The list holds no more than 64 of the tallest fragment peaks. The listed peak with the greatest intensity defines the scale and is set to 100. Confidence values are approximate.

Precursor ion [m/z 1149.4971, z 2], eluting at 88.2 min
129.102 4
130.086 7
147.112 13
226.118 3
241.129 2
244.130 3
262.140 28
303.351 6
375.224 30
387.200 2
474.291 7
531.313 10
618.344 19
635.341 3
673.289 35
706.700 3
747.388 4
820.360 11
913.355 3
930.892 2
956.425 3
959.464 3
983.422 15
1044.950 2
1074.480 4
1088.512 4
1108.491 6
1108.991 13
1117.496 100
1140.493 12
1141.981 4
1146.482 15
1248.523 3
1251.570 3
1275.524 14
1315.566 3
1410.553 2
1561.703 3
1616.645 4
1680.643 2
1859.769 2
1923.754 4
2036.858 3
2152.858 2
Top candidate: TREGNDFYYEM(ox)EESGVLDK
Conf.: confident, 99%
Chemical formula: C98H144N24O38S; Matched intensity: 86%; Backbone bonds with an ion: 13 of 18; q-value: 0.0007; Measured neutral mass: 2296.980 Da
Marked peaks:
ion	m/z
y1-H2O	129.102
y1-NH3	130.086
y1	147.112
b2-NH3	241.129
y2-H2O	244.130
y2	262.140
y3	375.224
b3	387.200
y4	474.291
y5	531.313
y6	618.344
b6	673.289
y7	747.388
b7	820.360
y9-CH4SO	959.464
b8	983.422
y10-CH4SO	1088.512
parent-CH4SO^2	1117.496
parent-H2O^2	1140.493
b9	1146.482
y11-CH4SO	1251.570
b10	1275.524
y11	1315.566
y13-CH4SO	1561.703
b13-CH4SO	1616.645
b13	1680.643
b16-CH4SO	1859.769
b16	1923.754
b17	2036.858

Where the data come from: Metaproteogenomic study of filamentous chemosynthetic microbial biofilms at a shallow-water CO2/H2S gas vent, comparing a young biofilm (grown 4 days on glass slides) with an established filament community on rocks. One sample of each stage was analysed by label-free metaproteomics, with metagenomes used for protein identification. Conditions of this sample: organism: microbial mat metagenome (Epsilon- and Gammaproteobacteria); material: filamentous microbial biofilm; setting: shallow-water marine gas vent, about 3 m depth; extract: total protein, Laemmli buffer and urea, in-gel trypsin digest; method: label-free nanoLC-MS/MS, C18, Q Exactive HF, data-dependent acquisition. The peptides result from digestion with trypsin.